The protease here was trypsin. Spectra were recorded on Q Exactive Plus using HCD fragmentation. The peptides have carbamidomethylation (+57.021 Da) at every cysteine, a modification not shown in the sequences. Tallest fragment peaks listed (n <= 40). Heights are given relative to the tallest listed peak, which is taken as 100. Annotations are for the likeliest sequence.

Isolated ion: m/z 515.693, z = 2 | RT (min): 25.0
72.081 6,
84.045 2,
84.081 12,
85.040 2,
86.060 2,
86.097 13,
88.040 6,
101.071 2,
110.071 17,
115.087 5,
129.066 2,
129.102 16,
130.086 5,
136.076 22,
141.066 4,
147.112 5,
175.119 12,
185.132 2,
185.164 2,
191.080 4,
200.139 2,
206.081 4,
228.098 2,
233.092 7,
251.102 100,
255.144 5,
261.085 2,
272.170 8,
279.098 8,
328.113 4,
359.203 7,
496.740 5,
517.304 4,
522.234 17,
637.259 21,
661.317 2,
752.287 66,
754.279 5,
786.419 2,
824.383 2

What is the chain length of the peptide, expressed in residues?
Its length is 8 residues.

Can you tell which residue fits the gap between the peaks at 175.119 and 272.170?
Taking the difference yields 97.051, in agreement with proline (P), residue mass 97.053.

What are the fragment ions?
a1 (88.04), immonium Y (136.08), y1 (175.12), a2 (251.10), y2-NH3 (255.14), b2-H2O (261.09), y2 (272.17), b2 (279.10), y3 (359.20), y4 (522.23), y5 (637.26), y6 (752.29)

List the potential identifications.
DYDDM[Dioxidation]SPR
P(correct): 0.90

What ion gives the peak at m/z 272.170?
The ion at m/z 272.170 is y2, corresponding to the last 2 residues (PR), charge 1+.

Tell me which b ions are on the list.
b2.

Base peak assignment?
m/z 251.102 is labelled a2, which refers to the first 2 residues (DY), charge 1+, minus CO.

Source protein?
Heterogeneous nuclear ribonucleoprotein K (HNRNPK, P61978), residues 279 to 286.